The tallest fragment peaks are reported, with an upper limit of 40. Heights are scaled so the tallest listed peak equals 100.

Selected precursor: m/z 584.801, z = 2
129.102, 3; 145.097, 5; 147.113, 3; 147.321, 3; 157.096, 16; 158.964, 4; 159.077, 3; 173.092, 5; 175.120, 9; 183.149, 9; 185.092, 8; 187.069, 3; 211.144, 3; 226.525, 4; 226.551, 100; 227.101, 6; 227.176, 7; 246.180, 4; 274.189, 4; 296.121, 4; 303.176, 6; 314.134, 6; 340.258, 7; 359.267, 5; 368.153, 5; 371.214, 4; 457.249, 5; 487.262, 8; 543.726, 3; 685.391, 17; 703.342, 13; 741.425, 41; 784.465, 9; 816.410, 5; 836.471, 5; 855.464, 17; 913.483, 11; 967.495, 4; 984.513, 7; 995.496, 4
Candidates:
1. SPENPQLEVR (very high, 99%)
PTMs: none
Calculated mass: 1167.5884 Da
Intensity explained: 31%
Bonds covered: 5 of 9
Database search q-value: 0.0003
Protein match: Fibronectin type-III domain-containing protein (FOMPIDRAFT_1043035, S8F5A7)
Position in protein: 80-89
Ions assigned:
y1	175.120
y2	274.189
y6	741.425
y6^2+	371.214
y7	855.464
y8	984.513
b2	185.092
b3	314.134
y8-17	967.495
b3-18	296.121
a2	157.096

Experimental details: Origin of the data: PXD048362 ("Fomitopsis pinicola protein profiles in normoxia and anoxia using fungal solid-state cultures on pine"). The biological material was derived from Fomitopsis pinicola. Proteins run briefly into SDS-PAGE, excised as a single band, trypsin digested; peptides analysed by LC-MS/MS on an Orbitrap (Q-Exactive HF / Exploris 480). Cleavage enzyme: trypsin. MS instrument: Orbitrap Exploris 480.